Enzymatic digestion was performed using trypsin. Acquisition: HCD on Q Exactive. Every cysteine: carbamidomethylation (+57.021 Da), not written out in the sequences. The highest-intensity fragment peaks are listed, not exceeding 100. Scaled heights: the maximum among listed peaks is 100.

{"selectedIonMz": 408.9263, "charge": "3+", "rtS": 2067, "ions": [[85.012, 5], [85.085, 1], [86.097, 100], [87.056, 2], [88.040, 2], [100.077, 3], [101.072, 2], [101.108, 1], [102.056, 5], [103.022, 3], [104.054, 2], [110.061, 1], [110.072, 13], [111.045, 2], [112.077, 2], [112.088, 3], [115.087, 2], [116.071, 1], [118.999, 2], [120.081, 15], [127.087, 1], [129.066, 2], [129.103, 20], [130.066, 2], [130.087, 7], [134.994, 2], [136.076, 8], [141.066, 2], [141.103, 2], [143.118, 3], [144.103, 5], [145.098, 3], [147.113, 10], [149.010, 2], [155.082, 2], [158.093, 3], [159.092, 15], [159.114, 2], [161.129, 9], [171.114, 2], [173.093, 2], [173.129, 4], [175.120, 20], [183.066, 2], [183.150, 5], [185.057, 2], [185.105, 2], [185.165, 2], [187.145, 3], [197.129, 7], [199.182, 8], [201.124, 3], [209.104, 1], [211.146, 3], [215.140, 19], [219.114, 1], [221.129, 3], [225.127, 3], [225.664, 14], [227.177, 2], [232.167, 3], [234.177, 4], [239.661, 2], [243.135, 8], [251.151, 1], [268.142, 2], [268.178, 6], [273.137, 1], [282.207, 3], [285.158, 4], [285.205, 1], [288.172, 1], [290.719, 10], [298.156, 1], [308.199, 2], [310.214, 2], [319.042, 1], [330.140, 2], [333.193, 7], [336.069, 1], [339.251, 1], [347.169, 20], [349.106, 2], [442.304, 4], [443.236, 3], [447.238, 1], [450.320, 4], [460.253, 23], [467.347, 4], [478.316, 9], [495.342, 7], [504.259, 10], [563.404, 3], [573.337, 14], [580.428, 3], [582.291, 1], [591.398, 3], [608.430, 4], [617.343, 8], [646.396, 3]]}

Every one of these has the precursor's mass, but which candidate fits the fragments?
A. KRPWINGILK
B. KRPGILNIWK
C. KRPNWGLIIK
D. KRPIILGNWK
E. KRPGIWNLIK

Answer: D, KRPIILGNWK. Matching the b and y ions to the spectrum gives 3 for A, 3 for B, 3 for C, 8 for D and 3 for E.

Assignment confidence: very strong
Fragment assignments:
147.113 → y1
333.193 → y2
447.238 → y3
504.259 → y4
617.343 → y5
285.205 → b2
495.342 → b4
608.430 → b5
129.103 → y1-18
130.087 → y1-17
268.178 → b2-17
478.316 → b4-17
239.661 → b4-17^2
591.398 → b5-17
101.108 → a1
467.347 → a4
580.428 → a5
285.158 → int. LGN
86.097 → Imm-L/I
87.056 → Imm-N
112.088 → Imm-R-17
159.092 → Imm-W